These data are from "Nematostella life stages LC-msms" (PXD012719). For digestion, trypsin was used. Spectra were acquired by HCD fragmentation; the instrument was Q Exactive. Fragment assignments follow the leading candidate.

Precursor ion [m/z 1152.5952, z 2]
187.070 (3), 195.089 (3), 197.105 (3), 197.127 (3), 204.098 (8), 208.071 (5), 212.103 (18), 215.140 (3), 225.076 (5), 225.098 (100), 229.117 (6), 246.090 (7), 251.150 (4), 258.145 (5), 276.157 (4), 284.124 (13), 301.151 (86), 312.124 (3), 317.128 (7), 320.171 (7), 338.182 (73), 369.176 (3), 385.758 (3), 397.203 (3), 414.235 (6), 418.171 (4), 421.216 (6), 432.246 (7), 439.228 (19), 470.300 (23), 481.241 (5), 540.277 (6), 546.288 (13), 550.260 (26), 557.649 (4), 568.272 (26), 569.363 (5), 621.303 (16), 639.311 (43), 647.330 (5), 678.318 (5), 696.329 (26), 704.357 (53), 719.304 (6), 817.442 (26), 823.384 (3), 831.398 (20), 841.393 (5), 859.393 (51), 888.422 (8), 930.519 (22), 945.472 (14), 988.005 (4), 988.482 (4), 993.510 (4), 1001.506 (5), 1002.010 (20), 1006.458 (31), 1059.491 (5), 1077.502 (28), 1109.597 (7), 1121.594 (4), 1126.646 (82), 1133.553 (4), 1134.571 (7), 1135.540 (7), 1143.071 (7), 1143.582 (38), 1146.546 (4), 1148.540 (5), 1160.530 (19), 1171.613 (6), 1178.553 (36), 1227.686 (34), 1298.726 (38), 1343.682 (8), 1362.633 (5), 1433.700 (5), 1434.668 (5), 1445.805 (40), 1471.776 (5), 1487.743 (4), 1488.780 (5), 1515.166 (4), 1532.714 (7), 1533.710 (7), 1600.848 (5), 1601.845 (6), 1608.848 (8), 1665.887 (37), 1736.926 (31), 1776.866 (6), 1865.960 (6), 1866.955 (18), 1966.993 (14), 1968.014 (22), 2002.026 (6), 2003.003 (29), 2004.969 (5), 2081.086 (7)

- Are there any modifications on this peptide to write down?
  Modifications to report: none.

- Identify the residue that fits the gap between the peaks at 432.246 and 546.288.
  The peaks are 114.042 apart, matching asparagine (N) with residue mass 114.043.

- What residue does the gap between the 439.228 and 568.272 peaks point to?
  It works out to 129.044, which fits glutamate (E) (residue mass 129.043).

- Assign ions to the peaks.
  y2 = 276.157, y4 = 432.246, y5 = 546.288, y6 = 647.330, y7 = 704.357, y8 = 817.442, y9 = 930.519, y11 = 1126.646, y12 = 1227.686, y13 = 1298.726, y14 = 1445.805, y15 = 1608.848, y16 = 1665.887, y17 = 1736.926, y18 = 1865.960, y19 = 1966.993, b2 = 225.098, b3 = 338.182, b4 = 439.228, b5 = 568.272, b6 = 639.311, b7 = 696.329, b8 = 859.393, b9 = 1006.458, b10 = 1077.502, b11 = 1178.553, b14 = 1487.743, b15 = 1600.848, y2-H2O = 258.145, y4-H2O = 414.235, b3-H2O = 320.171, b4-H2O = 421.216, b5-H2O = 550.260, b6-H2O = 621.303, b7-H2O = 678.318, b8-H2O = 841.393, b10-H2O = 1059.491, b11-H2O = 1160.530, a2 = 197.105, a5 = 540.277, a8 = 831.398, precursor-H2O++ = 1143.582, internal PV = 197.127, internal LT = 215.140, internal VE = 229.117, internal HL = 251.150, internal HLTE = 481.241, b15 13C = 1601.845

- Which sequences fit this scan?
  SHLTEAGYFATPVLLGTNGVEK (0.99)

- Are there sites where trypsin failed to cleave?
  Missed sites: 0.

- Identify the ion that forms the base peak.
  The peak at m/z 225.098 is the ion b2, which here means the first 2 residues (SH), charge 1+.